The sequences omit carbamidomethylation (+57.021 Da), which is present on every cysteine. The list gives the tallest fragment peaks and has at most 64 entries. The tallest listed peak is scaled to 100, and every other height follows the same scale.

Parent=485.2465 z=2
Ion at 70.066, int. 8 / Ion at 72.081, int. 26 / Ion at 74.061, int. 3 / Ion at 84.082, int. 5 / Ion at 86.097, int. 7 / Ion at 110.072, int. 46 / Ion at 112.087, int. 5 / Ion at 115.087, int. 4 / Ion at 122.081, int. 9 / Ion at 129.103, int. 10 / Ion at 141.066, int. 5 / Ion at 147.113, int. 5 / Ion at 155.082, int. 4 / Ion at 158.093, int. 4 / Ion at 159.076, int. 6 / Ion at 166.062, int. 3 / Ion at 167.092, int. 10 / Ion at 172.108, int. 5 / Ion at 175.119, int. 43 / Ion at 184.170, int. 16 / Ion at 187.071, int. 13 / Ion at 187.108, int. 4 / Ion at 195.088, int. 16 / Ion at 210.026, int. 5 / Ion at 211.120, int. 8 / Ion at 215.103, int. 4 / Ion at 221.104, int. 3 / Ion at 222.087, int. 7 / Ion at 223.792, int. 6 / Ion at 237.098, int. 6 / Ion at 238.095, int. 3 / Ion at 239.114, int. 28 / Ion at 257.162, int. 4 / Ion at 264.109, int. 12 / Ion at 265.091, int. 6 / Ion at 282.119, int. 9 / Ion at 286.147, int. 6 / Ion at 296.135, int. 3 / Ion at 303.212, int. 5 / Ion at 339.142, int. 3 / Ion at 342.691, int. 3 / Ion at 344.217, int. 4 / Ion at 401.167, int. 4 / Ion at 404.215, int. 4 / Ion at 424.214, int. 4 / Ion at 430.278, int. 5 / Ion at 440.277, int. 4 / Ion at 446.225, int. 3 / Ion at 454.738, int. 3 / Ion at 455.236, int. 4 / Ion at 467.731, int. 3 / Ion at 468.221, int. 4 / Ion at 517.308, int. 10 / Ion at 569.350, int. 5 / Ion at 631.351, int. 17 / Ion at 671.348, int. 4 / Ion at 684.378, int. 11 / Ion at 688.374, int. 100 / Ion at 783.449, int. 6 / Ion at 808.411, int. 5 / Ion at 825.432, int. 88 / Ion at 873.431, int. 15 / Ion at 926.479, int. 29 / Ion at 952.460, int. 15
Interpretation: [+43.0058]-THGNSGVVR
Est. probability: 90%
Modifications: carbamylation on the N-terminus | Formula: C38H64N16O14 | Calculated monoisotopic mass: 968.4788 Da | Error: -0.4 ppm | Matched intensity: 57% | Neutral mass: 968.478 Da
Fragment assignments: y1+ 175.12, y4+ 430.28, y5+ 517.31, y6+ 631.35, y7+ 688.37, y8+ 825.43, b2+ 282.12, b3+ 339.14, y1-NH3+ 158.09, y2-NH3+ 257.16, y7-NH3+ 671.35, y8-NH3+ 808.41, y8-H2O++ 404.22, b2-H2O+ 264.11, internal HG-CO 167.09, internal HG 195.09, imm V 72.08, imm T 74.06, imm H 110.07, imm R-NH3 112.09

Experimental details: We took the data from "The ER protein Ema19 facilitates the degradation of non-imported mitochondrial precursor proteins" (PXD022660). Species in the dataset: Chlamydomonas reinhardtii and Saccharomyces cerevisiae. Conditions of this sample: material: cell lysate; medium: full medium with 2% glucose; extract: GFP-Trap co-immunoprecipitation, on-bead tryptic digest. enzyme=trypsin. The measurements were made on Q Exactive HF. Peaks come from MaxQuant's processed lists, in which most multiply charged fragments are given as 1+.